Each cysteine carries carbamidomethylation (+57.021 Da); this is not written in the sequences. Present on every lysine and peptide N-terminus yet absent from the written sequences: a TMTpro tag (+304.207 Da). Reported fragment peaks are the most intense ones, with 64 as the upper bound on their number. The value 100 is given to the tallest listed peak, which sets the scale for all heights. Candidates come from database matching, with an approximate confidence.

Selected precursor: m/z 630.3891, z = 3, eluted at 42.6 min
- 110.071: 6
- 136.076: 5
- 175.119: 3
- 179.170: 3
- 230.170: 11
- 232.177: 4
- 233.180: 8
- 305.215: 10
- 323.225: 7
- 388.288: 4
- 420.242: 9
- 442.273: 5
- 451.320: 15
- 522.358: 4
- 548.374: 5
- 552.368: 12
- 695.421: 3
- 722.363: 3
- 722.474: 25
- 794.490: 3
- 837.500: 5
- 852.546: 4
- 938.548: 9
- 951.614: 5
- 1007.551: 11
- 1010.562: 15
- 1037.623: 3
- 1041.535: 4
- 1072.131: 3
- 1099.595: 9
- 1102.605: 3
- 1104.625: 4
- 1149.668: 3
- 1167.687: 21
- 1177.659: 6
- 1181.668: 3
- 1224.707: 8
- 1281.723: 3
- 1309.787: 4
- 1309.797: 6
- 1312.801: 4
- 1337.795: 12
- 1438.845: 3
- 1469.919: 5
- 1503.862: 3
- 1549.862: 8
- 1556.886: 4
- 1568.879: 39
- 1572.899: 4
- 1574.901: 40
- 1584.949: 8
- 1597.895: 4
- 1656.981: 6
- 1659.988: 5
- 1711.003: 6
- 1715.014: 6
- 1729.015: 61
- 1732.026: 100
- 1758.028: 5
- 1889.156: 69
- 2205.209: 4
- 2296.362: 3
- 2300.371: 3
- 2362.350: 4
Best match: DKVTDGITK
Est. probability: 99%
Lower-ranked matches: -
Modified residues: only the fixed ones; Elemental formula: C65[13C]21H148N14[15N]6O25; Theoretical neutral mass: 1888.1451 Da; Bond coverage: 8 of 8; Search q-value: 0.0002; Protein match: Microtubule-associated protein 2 (Map2, P15146); Position in protein: 1532-1540; Precursor neutral mass: 1888.145 Da; Stretches of unproven order: none
Peak labels:
mz,ion
1889.156,precursor
722.474,y(4)
1167.687,b(5)
451.320,y(1)
552.368,y(2)
1337.795,b(7)
305.215,tag ion
938.548,y(6)
420.242,b(1)
1224.707,b(6)
1309.797,a(7)
951.614,b(3)
1469.919,y(8)
837.500,y(5)
852.546,b(2)
1037.623,y(7)
1438.845,b(8)
1149.668,b(5)-18

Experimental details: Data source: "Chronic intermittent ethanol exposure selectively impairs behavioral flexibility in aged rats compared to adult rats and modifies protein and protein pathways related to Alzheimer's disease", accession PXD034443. Organism of origin: Rattus norvegicus. Sample details: material: hippocampus; time: aged (70 weeks old at start); tmt mix: ethanol gavage and water gavage rats; fraction: 6. Digest: trypsin. The experiment used Q Exactive HF as its mass spectrometer.